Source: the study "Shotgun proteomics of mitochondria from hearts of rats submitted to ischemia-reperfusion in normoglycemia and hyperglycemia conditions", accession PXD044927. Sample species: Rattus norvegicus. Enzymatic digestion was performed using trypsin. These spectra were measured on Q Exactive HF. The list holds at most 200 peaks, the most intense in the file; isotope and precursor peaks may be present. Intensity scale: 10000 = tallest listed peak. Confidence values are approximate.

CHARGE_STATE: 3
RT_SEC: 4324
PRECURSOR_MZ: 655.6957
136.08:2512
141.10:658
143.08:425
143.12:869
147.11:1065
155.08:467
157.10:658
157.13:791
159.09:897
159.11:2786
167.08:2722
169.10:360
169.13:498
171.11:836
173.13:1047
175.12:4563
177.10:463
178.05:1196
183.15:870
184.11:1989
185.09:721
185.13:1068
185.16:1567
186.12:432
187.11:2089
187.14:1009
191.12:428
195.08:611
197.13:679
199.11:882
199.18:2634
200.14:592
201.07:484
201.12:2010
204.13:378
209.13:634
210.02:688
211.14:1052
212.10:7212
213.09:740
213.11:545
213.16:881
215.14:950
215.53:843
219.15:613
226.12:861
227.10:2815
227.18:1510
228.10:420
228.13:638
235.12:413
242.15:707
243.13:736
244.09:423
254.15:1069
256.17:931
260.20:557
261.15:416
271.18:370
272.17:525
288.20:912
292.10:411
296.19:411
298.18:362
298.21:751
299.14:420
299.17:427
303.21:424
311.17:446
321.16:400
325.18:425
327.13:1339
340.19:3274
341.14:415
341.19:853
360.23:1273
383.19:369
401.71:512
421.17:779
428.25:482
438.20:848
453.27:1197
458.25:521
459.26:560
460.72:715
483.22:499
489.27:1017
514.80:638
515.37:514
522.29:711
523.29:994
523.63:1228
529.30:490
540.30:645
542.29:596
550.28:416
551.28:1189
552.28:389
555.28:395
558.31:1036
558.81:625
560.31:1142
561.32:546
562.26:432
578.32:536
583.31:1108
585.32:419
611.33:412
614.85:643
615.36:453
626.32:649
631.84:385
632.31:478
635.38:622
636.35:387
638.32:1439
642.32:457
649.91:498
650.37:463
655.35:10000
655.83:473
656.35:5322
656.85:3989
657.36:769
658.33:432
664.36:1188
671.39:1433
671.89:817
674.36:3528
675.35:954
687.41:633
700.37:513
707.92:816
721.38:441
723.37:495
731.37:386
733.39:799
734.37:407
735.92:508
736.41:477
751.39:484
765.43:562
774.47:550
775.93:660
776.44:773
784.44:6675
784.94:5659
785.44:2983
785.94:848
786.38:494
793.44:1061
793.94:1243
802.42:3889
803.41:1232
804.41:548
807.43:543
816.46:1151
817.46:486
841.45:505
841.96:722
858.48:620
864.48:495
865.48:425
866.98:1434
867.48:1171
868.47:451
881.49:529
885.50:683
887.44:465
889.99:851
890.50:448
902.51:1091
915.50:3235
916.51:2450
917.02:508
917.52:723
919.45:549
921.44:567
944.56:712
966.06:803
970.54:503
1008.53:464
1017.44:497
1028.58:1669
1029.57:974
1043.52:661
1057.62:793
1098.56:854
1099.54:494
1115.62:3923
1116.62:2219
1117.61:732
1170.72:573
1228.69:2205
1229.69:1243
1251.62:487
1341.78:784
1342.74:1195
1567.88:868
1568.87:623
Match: VSPNPELLSLLQNAEGKR
How sure: very high
Formula: C85H145N25O28
Monoisotopic mass: 1964.0691 Da
Precursor error: -1.9 ppm
Share of listed intensity explained: 35%
Bond coverage: 15 of 17
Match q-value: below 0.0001
Annotation:
784.44  y14(2+)
784.94  y14(2+)+i
175.12  y1
1115.62  y10
802.42  y7
674.36  y6
340.19  internal-PEL
915.50  y8
785.44  y14(2+)+2i
159.11  a2
916.51  y8+i
1116.62  y10+i
1228.69  y11
187.11  b2
1028.58  y9
360.23  y3
1229.69  y11+i
453.27  internal-PELL
551.28  internal-PNPEL
560.31  y5
558.31  y10(2+)
489.27  y4
256.17  a3
1567.88  y14
341.19  internal-PEL+i
889.99  y16(2+)
438.20  internal-PNPE
785.94  y14(2+)+3i
1341.78  y12
776.44  y14-NH3(2+)+i
917.52  y8+2i
775.93  y14-NH3(2+)
540.30  internal-PELLS
614.85  y11(2+)
514.80  y9(2+)
558.81  y10(2+)+i
1568.87  y14+i
561.32  y5+i
881.49  y16-NH3(2+)
401.71  y7(2+)
735.92  y13(2+)
615.36  y11(2+)+i
303.21  y2
299.14  internal-SPN
341.14  internal-NPE
552.28  internal-PNPEL+i
169.10  b2-H2O